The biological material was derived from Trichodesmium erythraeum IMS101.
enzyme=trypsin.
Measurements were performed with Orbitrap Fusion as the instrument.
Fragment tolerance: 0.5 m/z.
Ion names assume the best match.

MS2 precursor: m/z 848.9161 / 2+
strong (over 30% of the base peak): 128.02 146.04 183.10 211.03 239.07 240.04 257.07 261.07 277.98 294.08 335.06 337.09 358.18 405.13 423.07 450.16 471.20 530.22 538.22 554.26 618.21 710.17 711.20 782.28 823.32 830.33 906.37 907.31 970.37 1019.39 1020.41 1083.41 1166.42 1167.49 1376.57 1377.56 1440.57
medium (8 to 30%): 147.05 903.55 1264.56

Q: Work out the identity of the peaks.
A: 147.05 is y1 | 294.08 is y2 | 423.07 is y3 | 538.22 is y4 | 710.17 is y6 | 823.32 is y7 | 970.37 is y8 | 1083.41 is y9 | 1440.57 is y12 | 257.07 is b2 | 239.07 is b2-H2O | 240.04 is b2-NH3 | 337.09 is b3-NH3 | 450.16 is b4-NH3 | 711.20 is y6 isotope

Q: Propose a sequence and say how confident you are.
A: QQPIFLM[Oxidation]IGDDEFK
Certainty: 0.99
Lower-ranked matches: n/a

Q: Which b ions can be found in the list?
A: b2.